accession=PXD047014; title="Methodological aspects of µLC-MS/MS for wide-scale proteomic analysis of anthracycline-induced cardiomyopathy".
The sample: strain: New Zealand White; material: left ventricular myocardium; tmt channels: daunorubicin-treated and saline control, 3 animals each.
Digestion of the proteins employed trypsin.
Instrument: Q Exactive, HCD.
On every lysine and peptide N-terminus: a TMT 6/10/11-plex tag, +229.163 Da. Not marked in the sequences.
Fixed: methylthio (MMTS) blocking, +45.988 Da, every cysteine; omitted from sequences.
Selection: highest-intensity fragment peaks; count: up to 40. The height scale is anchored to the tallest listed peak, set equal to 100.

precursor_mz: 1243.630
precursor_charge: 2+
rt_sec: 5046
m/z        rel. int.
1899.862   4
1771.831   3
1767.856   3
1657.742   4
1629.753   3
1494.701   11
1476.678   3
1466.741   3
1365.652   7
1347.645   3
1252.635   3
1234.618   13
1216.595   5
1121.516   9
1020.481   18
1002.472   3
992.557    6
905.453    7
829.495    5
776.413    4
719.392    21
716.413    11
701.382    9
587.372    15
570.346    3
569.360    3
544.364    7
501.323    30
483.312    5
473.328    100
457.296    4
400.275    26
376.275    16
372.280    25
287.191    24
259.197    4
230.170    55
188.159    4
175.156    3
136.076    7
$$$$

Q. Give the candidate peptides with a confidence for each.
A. {"GITW(+31.99)GEDTLMEYLENPK": "90%"}

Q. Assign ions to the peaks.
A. 473.328 [y(2)] | 230.170 [intact tag] | 501.323 [b(3)] | 400.275 [b(2)] | 372.280 [a(2)] | 287.191 [b(1)] | 719.392 [b(4)] | 1020.481 [b(7)] | 376.275 [y(1)] | 587.372 [y(3)] | 1234.618 [b(9)] | 1494.701 [b(11)] | 716.413 [y(4)] | 701.382 [b(4)-H2O] | 1365.652 [b(10)] | 136.076 [imm Y] | 905.453 [b(6)] | 992.557 [y(6)] | 829.495 [y(5)] | 1216.595 [b(9)-H2O] | 483.312 [b(3)-H2O] | 1657.742 [b(12)] | 776.413 [b(5)] | 259.197 [a(1)] | 570.346 [y(3)-NH3] | 1252.635 [y(8)] | 1002.472 [b(7)-H2O] | 1476.678 [b(11)-H2O] | 1347.645 [b(10)-H2O] | 1767.856 [y(13)] | 569.360 [y(3)-H2O]

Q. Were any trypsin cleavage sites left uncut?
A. None present.